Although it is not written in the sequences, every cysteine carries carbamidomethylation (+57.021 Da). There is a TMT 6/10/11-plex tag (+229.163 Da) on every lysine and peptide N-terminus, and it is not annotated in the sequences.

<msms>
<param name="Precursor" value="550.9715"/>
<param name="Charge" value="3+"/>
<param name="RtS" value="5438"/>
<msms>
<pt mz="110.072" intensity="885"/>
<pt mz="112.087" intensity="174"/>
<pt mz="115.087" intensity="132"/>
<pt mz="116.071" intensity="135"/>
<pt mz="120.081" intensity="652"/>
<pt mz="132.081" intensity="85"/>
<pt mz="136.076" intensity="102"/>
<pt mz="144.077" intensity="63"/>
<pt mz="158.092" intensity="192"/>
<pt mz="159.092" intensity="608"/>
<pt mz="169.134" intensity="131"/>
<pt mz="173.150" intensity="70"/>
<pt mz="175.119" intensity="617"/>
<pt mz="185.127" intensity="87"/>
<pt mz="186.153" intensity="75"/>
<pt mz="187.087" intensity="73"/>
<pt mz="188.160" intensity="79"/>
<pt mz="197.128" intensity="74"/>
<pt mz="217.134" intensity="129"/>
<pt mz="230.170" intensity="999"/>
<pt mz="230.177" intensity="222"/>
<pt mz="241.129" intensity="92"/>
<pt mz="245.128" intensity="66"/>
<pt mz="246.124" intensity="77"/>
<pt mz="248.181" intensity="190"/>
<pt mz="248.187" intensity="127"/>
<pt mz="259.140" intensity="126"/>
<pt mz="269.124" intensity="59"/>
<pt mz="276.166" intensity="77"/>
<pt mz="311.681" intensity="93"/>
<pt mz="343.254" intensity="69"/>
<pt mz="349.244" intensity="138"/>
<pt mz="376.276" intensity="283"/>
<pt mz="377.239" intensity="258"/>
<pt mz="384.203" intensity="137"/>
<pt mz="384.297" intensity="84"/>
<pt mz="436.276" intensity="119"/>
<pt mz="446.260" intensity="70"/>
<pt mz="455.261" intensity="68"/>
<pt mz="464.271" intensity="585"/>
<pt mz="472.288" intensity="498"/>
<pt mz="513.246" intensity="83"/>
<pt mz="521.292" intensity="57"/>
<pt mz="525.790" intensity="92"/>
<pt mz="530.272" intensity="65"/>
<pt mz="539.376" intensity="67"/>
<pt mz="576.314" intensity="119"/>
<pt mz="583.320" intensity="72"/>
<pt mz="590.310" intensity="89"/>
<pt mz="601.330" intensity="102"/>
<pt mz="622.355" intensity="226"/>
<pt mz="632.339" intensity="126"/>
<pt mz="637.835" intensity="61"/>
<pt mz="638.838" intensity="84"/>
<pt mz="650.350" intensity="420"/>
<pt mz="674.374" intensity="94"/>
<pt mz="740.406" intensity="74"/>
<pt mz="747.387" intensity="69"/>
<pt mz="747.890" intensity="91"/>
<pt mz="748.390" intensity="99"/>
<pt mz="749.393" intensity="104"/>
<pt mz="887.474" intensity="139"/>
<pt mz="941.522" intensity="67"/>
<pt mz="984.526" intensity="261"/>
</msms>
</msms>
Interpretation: FSWPFREPVTR
Confidence: 0.99
Modified residues: only the fixed ones; Formula: C76[13C]4H116N19[15N]O18; Explained intensity: 64%; Bonds covered: 8 of 10; Protein match: Tyrosine-protein kinase BAZ1B (BAZ1B, Q9UIG0); Protein positions: 1360-1370; Taxon: Homo sapiens
Fragment assignments: 112.087 Imm-R-NH3; 120.081 Imm-F; 158.092 y1-NH3; 159.092 Imm-W; 169.134 internal-PV-CO; 175.119 y1; 197.128 internal-PV; 217.134 internal-PF-CO; 230.170 cleaved tag; 245.128 internal-PF; 259.140 y2-NH3; 276.166 y2; 349.244 a1; 377.239 b1; 436.276 a2; 446.260 b2-H2O; 455.261 y4-NH3; 464.271 b2; 472.288 y4; 525.790 b6 2+; 530.272 internal-PFRE; 583.320 y5-H2O; 590.310 b7 2+; 601.330 y5; 622.355 a3; 632.339 b3-H2O; 637.835 y10 2+; 638.838 b8 2+; 650.350 b3; 740.406 y6-NH3; 887.474 y7-NH3; 984.526 y8-NH3

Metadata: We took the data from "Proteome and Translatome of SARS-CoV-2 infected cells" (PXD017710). The sample was obtained from Homo sapiens. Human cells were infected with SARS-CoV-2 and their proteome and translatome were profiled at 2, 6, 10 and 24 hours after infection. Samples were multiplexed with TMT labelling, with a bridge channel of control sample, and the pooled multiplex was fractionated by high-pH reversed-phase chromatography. Recorded for this sample: run type: fraction series; material: cells; fraction: 8. Proteolytic enzyme: trypsin. Note that the data were acquired on Q Exactive HF with HCD fragmentation.